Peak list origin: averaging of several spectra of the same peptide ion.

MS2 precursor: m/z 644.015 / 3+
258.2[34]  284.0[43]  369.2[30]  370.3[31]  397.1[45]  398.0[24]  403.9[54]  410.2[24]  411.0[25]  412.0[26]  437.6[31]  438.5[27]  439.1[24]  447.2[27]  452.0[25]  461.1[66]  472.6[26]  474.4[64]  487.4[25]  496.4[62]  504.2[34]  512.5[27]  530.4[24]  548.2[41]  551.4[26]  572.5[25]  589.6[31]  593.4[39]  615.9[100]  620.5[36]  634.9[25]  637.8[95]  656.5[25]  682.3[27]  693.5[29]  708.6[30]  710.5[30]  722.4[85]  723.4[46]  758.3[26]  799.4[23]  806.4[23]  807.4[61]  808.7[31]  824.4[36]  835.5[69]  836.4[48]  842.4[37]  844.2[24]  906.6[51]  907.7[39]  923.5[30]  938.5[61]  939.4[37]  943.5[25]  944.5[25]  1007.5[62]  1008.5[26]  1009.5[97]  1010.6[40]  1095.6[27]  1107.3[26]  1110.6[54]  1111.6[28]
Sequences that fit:
1) LKQPANATVTAIEM[Oxidation]AVEK (confidence 0.90)
Formula: C83H144N22O28S; Monoisotopic mass: 1929.0241 Da; Matched intensity: 23%; Bonds covered: 7 of 17; Protein: Carbamoyl phosphate synthase large chain (carB, P00968); Residues: 687-704; Taxon: Escherichia coli; Order not fixed by the main ion series: L1-Q3, P4-T8, M14-K18
Matched peaks:
258.2[34](?)  284.0[43](?)  369.2[30](?)  370.3[31](b3)  397.1[45](?)  398.0[24](?)  403.9[54](?)  410.2[24](?)  411.0[25](?)  412.0[26](?)  437.6[31](?)  438.5[27](?)  439.1[24](?)  447.2[27](?)  452.0[25](?)  461.1[66](?)  472.6[26](?)  474.4[64](?)  487.4[25](?)  496.4[62](?)  504.2[34](?)  512.5[27](?)  530.4[24](?)  548.2[41](b11^2)  551.4[26](?)  572.5[25](?)  589.6[31](?)  593.4[39](y5)  615.9[100](?)  620.5[36](?)  634.9[25](?)  637.8[95](?)  656.5[25](?)  682.3[27](?)  693.5[29](?)  708.6[30](?)  710.5[30](?)  722.4[85](y6)  723.4[46](?)  758.3[26](?)  799.4[23](?)  806.4[23](b8-H2O)  807.4[61](?)  808.7[31](?)  824.4[36](b8)  835.5[69](y7)  836.4[48](y7+i)  842.4[37](?)  844.2[24](?)  906.6[51](y8)  907.7[39](?)  923.5[30](b9)  938.5[61](?)  939.4[37](?)  943.5[25](?)  944.5[25](?)  1007.5[62](y9)  1008.5[26](y9+i)  1009.5[97](?)  1010.6[40](?)  1095.6[27](b11)  1107.3[26](?)  1110.6[54](?)  1111.6[28](?)

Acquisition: The specimen is from Escherichia coli. Peptide fragmentation: HCD. Expect fragment mass errors of up to 0.5 m/z.